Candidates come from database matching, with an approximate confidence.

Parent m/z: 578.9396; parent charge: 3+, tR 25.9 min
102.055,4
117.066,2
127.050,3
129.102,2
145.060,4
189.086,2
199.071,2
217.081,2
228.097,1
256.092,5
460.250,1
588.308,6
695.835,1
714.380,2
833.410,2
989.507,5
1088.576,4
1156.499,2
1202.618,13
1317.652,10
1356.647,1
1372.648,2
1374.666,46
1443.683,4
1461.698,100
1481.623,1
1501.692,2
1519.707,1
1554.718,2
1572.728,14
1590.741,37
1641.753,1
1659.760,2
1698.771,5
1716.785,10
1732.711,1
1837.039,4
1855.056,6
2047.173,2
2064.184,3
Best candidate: GSESGDNVRSSAGAVRDA (prob. 99%)
Share of listed intensity explained: 85%
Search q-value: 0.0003
From protein: ATPase inhibitor, mitochondrial (ATP5IF1, P01096)
Location: 26-43
Organism: Bos taurus
Residues whose order the peaks leave open: G1-S2, S10-A12, G13-A14, V15-A18
Labelled peaks:
mz,ion
102.055,Imm-E
117.066,a2
127.050,b2-H2O
145.060,b2
189.086,int SE-CO
199.071,int SE-H2O
217.081,int SE
256.092,b3-H2O
460.250,y4
588.308,y6
833.410,y9
989.507,y10
1088.576,y11
1202.618,y12
1317.652,y13
1356.647,y14-H2O
1374.666,y14
1443.683,y15-H2O
1461.698,y15
1572.728,y16-H2O
1590.741,y16
1659.760,y17-H2O

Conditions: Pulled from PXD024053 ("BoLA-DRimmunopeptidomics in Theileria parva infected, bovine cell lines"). The biological source of the sample is Bos taurus. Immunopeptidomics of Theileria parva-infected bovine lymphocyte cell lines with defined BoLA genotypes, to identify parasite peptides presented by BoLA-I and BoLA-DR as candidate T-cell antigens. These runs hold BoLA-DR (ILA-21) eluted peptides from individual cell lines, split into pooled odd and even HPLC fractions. These peptides were analyzed without prior protease digestion.